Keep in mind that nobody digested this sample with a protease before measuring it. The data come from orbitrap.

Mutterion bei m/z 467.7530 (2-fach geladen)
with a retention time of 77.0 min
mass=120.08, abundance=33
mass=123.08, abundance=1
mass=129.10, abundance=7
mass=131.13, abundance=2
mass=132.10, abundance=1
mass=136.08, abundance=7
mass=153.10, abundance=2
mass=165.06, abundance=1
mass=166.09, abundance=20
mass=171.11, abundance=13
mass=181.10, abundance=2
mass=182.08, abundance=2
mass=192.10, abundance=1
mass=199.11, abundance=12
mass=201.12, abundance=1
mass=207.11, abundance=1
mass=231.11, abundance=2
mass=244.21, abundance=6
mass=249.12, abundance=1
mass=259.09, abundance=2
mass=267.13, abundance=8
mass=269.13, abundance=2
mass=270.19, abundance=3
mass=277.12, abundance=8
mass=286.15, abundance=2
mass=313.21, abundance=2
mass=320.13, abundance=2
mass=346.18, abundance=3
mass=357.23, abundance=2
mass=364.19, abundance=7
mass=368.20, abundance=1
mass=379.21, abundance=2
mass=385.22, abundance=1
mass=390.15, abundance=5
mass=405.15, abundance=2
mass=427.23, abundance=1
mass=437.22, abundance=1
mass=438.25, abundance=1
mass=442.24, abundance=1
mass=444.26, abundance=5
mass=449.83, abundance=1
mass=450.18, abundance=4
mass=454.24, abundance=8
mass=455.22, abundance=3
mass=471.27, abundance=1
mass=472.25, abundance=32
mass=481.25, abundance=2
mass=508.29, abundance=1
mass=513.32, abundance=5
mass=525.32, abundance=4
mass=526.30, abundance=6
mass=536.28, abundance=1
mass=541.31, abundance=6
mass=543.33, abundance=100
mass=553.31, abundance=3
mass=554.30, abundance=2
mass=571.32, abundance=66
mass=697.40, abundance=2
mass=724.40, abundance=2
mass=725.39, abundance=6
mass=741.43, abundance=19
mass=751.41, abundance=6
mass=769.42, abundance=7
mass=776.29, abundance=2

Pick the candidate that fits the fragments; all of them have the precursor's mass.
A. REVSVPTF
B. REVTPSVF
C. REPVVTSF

Chosen: A (REVSVPTF). The counts of b and y ions that match are 8 for A, 4 for B and 4 for C.

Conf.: 0.99
Fragment annotation: 166.09 y1, 267.13 y2, 364.19 y3, 286.15 b2, 385.22 b3, 472.25 b4, 571.32 b5, 769.42 b7, 249.12 y2-H2O, 346.18 y3-H2O, 269.13 b2-NH3, 368.20 b3-NH3, 454.24 b4-H2O, 455.22 b4-NH3, 553.31 b5-H2O, 554.30 b5-NH3, 751.41 b7-H2O, 357.23 a3, 444.26 a4, 543.33 a5, 741.43 a7, 171.11 internal-PT-CO, 181.10 internal-PT-H2O, 199.11 internal-PT, 120.08 immonium F